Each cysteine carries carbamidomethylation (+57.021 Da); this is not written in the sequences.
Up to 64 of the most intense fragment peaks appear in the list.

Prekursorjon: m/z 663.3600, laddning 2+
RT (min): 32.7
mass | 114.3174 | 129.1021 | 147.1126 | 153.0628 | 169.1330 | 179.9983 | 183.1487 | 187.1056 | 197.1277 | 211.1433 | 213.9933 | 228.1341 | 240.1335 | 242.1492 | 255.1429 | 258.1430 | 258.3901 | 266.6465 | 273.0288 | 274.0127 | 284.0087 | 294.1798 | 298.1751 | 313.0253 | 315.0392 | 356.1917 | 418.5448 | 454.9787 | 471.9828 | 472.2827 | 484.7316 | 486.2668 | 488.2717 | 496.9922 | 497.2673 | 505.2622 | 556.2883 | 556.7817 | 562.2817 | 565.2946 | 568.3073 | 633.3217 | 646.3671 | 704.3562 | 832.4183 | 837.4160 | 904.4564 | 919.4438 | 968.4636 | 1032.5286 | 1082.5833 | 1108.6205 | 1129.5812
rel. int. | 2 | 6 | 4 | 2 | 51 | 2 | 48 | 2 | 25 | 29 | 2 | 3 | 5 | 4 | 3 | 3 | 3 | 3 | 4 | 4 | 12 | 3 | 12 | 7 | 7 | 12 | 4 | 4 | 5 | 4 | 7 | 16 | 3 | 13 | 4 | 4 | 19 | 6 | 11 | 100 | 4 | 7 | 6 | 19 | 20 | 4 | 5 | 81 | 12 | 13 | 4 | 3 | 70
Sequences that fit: {"PVPLSGAAAGTEQK": 0.90}
PTMs: none | Molecular formula: C57H96N16O20 | Error: +5.1 ppm | Intensity explained: 76% | Protein's organism: Homo sapiens | Neutral mass: 1324.705 Da | Stretches of unproven order: P1-V2, G6-A7, T11-Q13
Marked peaks: y1-H2O = 129.1021, y1 = 147.1126, a2 = 169.1330, internal PL-CO = 183.1487, b2 = 197.1277, internal PL = 211.1433, y2-NH3 = 258.1430, b3 = 294.1798, internal PLS = 298.1751, internal PLSGAA = 497.2673, y4 = 505.2622, y12-H2O²⁺ = 556.2883, y12-NH3²⁺ = 556.7817, y5 = 562.2817, y12²⁺ = 565.2946, y6 = 633.3217, y7 = 704.3562, y9 = 832.4183, y10 = 919.4438, y11 = 1032.5286, y12 = 1129.5812

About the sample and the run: The sample under study is from Homo sapiens. Method used for fragmentation: HCD.